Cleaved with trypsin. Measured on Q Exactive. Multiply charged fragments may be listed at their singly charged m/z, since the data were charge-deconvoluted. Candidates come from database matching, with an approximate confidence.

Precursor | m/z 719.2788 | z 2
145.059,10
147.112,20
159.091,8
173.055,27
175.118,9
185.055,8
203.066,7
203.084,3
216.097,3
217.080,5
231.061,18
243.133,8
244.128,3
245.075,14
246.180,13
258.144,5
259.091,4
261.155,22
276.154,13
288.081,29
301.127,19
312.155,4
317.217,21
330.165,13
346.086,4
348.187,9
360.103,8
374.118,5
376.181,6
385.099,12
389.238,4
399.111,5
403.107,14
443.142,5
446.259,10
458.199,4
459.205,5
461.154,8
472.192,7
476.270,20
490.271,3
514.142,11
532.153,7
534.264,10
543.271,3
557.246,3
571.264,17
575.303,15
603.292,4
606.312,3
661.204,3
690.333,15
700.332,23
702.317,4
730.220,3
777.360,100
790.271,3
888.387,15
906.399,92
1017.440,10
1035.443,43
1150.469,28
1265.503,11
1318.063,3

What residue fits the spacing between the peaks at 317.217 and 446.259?
The spacing comes out at 129.042. That corresponds to glutamate (E), residue mass 129.043.

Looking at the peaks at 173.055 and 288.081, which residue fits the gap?
The separation is 115.026, consistent with aspartate (D) at residue mass 115.027.

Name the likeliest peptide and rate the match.
GDDDEESDEEAVK - almost certain, 99%

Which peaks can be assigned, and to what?
y1 147.112; y2 246.180; y3 317.217; y4 446.259; y5 575.303; y6 690.333; y7 777.360; y8 906.399; y9 1035.443; y10 1150.469; y11 1265.503; b2 173.055; b3 288.081; b4 403.107; b5 532.153; y8-18 888.387; y9-18 1017.440; b4-18 385.099; b5-18 514.142; b7-18 730.220; a2 145.059; int. SD-18 185.055; int. SD 203.066; int. ES 217.080; int. DD 231.061; int. DE 245.075; int. EE 259.091; int. DDD 346.086; int. DDE 360.103; int. DEE 374.118

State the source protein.
U4/U6 small nuclear ribonucleoprotein Prp3 (PRPF3, O43395), residues 613 to 625.

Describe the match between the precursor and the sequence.
The calculated value is m/z 719.2786, and the resulting error is +0.2 ppm.